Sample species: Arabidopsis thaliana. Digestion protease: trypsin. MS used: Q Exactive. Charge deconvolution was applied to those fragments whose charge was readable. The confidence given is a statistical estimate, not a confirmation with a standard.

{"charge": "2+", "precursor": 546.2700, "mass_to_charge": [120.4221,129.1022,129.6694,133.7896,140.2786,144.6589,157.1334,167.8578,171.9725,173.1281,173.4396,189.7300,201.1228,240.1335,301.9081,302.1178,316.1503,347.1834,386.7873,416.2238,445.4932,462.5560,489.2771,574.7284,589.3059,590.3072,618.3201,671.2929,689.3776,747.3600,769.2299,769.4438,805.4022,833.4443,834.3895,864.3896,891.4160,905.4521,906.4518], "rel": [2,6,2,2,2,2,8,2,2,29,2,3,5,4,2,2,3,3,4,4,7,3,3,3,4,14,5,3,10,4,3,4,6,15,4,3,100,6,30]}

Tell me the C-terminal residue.
It is arginine (R).

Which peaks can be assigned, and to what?
| m/z | ion |
|---|---|
| 489.2771 | y4 |
| 618.3201 | y5 +E |
| 747.3600 | y6 +E |
| 834.3895 | y7 +S |
| 891.4160 | y8 +G |
| 201.1228 | b2 +SL |
| 240.1335 | b3-H2O |
| 173.1281 | a2 |

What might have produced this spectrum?
  SLGSEENLSR: near certain

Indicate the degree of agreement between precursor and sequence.
With a calculated m/z of 546.2700, the error comes to 0.0 ppm.

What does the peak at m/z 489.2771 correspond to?
At m/z 489.2771: y4, corresponding to the last 4 residues (NLSR), charge 1+.

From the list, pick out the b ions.
b2.